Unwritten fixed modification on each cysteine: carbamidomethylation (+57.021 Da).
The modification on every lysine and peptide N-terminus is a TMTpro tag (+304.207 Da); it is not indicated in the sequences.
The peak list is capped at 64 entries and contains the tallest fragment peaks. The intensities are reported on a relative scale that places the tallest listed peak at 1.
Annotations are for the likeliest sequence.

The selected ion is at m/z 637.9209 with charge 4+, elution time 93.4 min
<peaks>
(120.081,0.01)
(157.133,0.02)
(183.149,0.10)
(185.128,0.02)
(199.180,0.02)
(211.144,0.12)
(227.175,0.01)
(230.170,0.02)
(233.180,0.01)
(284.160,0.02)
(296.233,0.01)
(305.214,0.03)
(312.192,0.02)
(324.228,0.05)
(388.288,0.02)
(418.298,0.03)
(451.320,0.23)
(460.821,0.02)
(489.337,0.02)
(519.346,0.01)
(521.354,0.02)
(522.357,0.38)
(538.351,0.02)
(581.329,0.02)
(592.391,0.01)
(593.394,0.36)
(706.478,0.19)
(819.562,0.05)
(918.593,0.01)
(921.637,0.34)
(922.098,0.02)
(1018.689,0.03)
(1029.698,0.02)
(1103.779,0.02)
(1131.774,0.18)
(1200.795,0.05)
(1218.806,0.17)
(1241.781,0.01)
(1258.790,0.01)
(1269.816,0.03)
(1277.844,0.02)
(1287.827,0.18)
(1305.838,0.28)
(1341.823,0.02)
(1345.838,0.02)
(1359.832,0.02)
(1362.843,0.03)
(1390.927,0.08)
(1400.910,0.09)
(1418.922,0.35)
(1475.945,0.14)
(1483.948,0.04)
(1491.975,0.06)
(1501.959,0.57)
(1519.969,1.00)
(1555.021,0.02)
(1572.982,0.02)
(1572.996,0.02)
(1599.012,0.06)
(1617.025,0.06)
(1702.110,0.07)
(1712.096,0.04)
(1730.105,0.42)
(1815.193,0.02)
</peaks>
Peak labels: int(LA-CO) (157.133) | int(PL-CO) (183.149) | int(LA) (185.128) | int(LI-CO) (199.180) | int(PL) (211.144) | int(LI) (227.175) | tag ion (305.214) | int(LTP) (312.192) | int(PLI) (324.228) | b1 (418.298) | y1 (451.320) | b2 (489.337) | y2 (522.357) | y3 (593.394) | y4 (706.478) | y5 (819.562) | b3 (921.637) | b12++ (922.098) | b4 (1018.689) | y7 (1029.698) | a5 (1103.779) | b5 (1131.774) | b6-H2O (1200.795) | b6 (1218.806) | a7 (1277.844) | b7-H2O (1287.827) | b7 (1305.838) | a8 (1390.927) | b8-H2O (1400.910) | b8 (1418.922) | a9 (1491.975) | b9-H2O (1501.959) | b9 (1519.969) | b10-H2O (1599.012) | b10 (1617.025) | a11 (1702.110) | b11-H2O (1712.096) | b11 (1730.105)
Leading candidate: LAKPLSSLTPLILAAK
Reliability: very high
Alternatives: nothing close
Explained intensity: 90%; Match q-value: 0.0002; Order not fixed by the main ion series: none

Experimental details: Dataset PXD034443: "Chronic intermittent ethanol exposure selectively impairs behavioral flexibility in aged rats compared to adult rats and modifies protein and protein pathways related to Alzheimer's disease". Derived from Rattus norvegicus. Experimental condition: material: hippocampus; time: aged (70 weeks old at start); tmt mix: ethanol gavage and water gavage rats; fraction: 11. Peptides were produced with trypsin as the protease. Measured on Q Exactive HF.